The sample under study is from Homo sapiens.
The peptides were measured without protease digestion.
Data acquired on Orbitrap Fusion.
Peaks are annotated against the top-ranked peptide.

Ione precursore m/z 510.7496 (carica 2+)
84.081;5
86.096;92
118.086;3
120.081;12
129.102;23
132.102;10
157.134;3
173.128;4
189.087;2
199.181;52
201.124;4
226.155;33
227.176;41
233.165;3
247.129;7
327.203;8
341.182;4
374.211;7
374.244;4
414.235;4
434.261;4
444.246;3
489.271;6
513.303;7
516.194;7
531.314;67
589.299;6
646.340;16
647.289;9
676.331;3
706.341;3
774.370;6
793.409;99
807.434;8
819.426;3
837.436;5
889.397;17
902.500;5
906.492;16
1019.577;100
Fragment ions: y(1) (132.102) | y(2) (247.129) | y(6) (647.289) | b(2) (227.176) | b(3) (374.211) | b(7) (774.370) | b(8) (889.397) | a(2) (199.181) | internal PSSED (516.194) | immonium L/I (86.096)
Rank 1: LLM(+15.99)PSSEDL (prob. 0.98)
PTMs: oxidation on M3
Molecular formula: C43H73N9O17S
Error: +0.1 ppm
Bonds covered: 4 of 8
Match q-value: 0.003
Species: Homo sapiens
Neutral mass: 1019.485 Da
Probable second peptide in the scan: ILFDPKTSV [z=2] - y(1) (118.086) | b(3) (374.244) | y(4) (434.261) | b(4) (489.271) | y(5) (531.314) | y(6) (646.340) | y(7) (793.409) | b(8) (902.500) | y(8) (906.492)